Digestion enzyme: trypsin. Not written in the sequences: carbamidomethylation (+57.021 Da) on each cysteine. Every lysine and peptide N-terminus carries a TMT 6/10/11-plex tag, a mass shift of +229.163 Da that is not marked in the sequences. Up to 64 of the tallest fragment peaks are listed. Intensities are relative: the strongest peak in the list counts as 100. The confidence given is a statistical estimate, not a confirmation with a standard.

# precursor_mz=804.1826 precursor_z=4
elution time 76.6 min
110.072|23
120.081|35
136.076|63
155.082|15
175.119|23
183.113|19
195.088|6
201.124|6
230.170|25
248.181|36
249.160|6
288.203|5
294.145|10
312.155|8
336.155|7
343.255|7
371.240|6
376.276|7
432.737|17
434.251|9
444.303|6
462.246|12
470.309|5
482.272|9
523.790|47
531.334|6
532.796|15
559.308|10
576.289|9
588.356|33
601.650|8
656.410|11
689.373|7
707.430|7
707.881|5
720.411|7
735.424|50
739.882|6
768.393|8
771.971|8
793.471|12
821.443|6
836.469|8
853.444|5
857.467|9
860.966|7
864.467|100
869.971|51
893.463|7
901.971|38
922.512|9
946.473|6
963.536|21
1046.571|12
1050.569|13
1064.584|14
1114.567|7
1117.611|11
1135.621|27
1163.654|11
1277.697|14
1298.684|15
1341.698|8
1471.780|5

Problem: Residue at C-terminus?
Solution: R, arginine.

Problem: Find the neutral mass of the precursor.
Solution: The m/z less the proton mass (1.00728), all multiplied by 4, is 3212.701 Da.

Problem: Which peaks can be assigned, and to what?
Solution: y1 +R (175.12) | y2 +I (288.20) | y6 (720.41) | y7 +H (857.47) | y9 +QE (1114.57) | y11 +NL (1341.70) | y12++ +H (739.88) | y13++ +G (768.39) | y15++ +GI (853.44) | y16++ +P (901.97) | y16+++ (601.65) | b1 +L (343.26) | b2 +T (444.30) | b3 +S (531.33) | b4 +G (588.36) | b5 +F (735.42) | b6 +E (864.47) | b7 +V (963.54) | b8 +T (1064.58) | b9 +A (1135.62) | b10 +Y (1298.68) | b18++ (1050.57) | y3-CH4SO (371.24) | y4-CH4SO (470.31) | y6-CH4SO (656.41) | y7-CH4SO (793.47) | y8-CH4SO (922.51) | y10-CH4SO (1163.65) | y11-CH4SO (1277.70) | y12-CH4SO++ (707.88) | y13-CH4SO (1471.78) | y15-CH4SO++ (821.44) | y16-CH4SO++ (869.97) | y16-NH3++ (893.46) | b8-H2O (1046.57) | b9-H2O (1117.61) | a5 (707.43) | a6 (836.47) | internal PG (155.08) | internal VT-H2O (183.11) | internal GH (195.09) | internal VT (201.12) | internal TAY (336.16) | internal PGIGH (462.25) | internal PGIGHN (576.29) | imm H (110.07) | imm F (120.08) | imm Y (136.08) | whole tag (230.17)

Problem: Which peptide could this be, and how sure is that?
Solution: LTSGFEVTAYIPGIGHNLQEHSVVM[+15.9949]IR
Match probability: 99%

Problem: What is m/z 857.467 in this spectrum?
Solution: The signal at m/z 857.467 corresponds to y7, namely the last 7 residues (HSVVMIR), charge 1+.

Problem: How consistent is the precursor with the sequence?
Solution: A theoretical m/z of 804.1787 puts the error at +4.9 ppm.

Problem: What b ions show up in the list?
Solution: b1, b2, b3, b4, b5, b6, b7, b8, b9, b10 and b18.

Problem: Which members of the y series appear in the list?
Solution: y1, y2, y6, y7, y9, y11, y12, y13, y15 and y16.